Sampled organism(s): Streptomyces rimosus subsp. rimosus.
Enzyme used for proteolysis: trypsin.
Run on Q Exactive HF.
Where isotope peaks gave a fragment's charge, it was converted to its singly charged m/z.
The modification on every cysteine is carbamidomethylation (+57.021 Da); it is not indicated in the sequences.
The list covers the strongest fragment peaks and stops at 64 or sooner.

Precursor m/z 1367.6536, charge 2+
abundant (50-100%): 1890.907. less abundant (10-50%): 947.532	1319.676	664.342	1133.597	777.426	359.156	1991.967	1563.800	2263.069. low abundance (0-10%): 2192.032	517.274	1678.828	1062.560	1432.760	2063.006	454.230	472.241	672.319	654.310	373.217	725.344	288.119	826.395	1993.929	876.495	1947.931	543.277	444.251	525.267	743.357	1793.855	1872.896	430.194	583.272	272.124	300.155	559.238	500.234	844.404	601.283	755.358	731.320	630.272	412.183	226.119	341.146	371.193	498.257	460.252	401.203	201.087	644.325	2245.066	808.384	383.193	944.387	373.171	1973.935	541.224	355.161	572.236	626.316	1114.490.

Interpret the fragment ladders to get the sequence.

The precursor, m/z 1367.6536 with charge state 2+, has neutral mass 2733.293 Da.

Here is the y series, read from the C-terminus and starting from water plus a proton (19.018):
y 373.217: +354.199 = an unread stretch
y 460.252: +87.035 = S
y 517.274: +57.022 = G
y 664.342: +147.068 = F
y 777.426: +113.084 = L/I
y 876.495: +99.069 = V
y 947.532: +71.037 = A
y 1062.560: +115.028 = D
y 1133.597: +71.037 = A
y 1319.676: +186.079 = W
y 1432.760: +113.084 = L/I
y 1563.800: +131.040 = M
y 1678.828: +115.028 = D
y 1793.855: +115.027 = D
y 1890.907: +97.052 = P
y 1991.967: +101.060 = T
y 2063.006: +71.039 = A
y 2192.032: +129.026 = E
y 2263.069: +71.037 = A
From: last y ion; to: whole peptide (MH+); difference: 471.23 = an unread stretch

Reading from the N-terminal end, the b series starts at a proton (1.007):
b 359.156: +358.149 = an unread stretch
b 472.241: +113.085 = L/I
b 543.277: +71.036 = A
b 672.319: +129.042 = E
b 743.357: +71.038 = A
b 844.404: +101.047 = T

That gives <gap 358.149>LAEATPDDMLWADAVLFGS<gap 354.199>; these steps do not settle the rest. I and L are not distinguished.

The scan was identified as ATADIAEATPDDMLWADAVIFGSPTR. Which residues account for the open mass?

ATAD accounts for the 358.149 gap (calc. 358.149).
PTR accounts for the 354.199 gap (calc. 354.202).
Total: 2733.296 Da calculated, 2733.293 Da from the precursor.

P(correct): 0.99
Peak assignments: 201.087 -> int. AE; 226.119 -> b3-H2O; 272.124 -> int. AEA; 288.119 -> int. TAD; 300.155 -> int. ADI; 341.146 -> b4-H2O; 359.156 -> b4; 371.193 -> int. ADIA; 373.171 -> int. AEAT; 373.217 -> y3; 401.203 -> int. TADI; 454.230 -> b5-H2O; 460.252 -> y4; 472.241 -> b5; 517.274 -> y5; 525.267 -> b6-H2O; 543.277 -> b6; 572.236 -> int. PDDML; 644.325 -> a7; 654.310 -> b7-H2O; 664.342 -> y6; 672.319 -> b7; 725.344 -> b8-H2O; 743.357 -> b8; 777.426 -> y7; 826.395 -> b9-H2O; 844.404 -> b9; 876.495 -> y8; 947.532 -> y9; 1062.560 -> y10; 1133.597 -> y11; 1319.676 -> y12; 1432.760 -> y13; 1563.800 -> y14; 1678.828 -> y15; 1793.855 -> y16; 1872.896 -> y17-H2O; 1890.907 -> y17; 1973.935 -> y18-H2O; 1991.967 -> y18; 2063.006 -> y19; 2192.032 -> y20; 2245.066 -> y21-H2O; 2263.069 -> y21